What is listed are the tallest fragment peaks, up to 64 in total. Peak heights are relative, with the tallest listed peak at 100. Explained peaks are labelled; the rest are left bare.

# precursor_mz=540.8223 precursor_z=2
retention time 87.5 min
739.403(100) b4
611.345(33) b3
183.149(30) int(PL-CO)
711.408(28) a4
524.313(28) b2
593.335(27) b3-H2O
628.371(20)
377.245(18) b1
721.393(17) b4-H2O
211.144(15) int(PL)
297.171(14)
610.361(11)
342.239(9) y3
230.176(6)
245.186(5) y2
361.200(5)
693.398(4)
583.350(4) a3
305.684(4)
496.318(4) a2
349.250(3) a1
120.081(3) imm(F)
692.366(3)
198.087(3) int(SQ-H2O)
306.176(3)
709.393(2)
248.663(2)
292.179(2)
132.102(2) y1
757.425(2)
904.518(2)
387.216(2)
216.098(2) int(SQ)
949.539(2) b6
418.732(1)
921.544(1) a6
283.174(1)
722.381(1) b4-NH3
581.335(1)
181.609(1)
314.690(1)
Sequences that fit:
* [TMT6plex]-FFSQPLL, probability 99%
Modified residues: a TMT 6/10/11-plex tag on the N-terminus
Formula: C51[13C]4H82N9[15N]O12
Mass error: +7.6 ppm
Bond coverage: 6 of 6
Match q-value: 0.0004
Protein: Malate dehydrogenase (mdh, P61891)
Protein positions: 263-269
Observed mass: 1079.630 Da
Peptide ends: one end was not made by the enzyme
Residues whose order the peaks leave open: none

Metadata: Taxon: Escherichia coli. Experimental condition: strain: DH5-alpha; material: cell lysate digest; medium: LB broth. enzyme=trypsin. The measurements used Orbitrap Fusion as the mass spectrometer and HCD for fragmentation.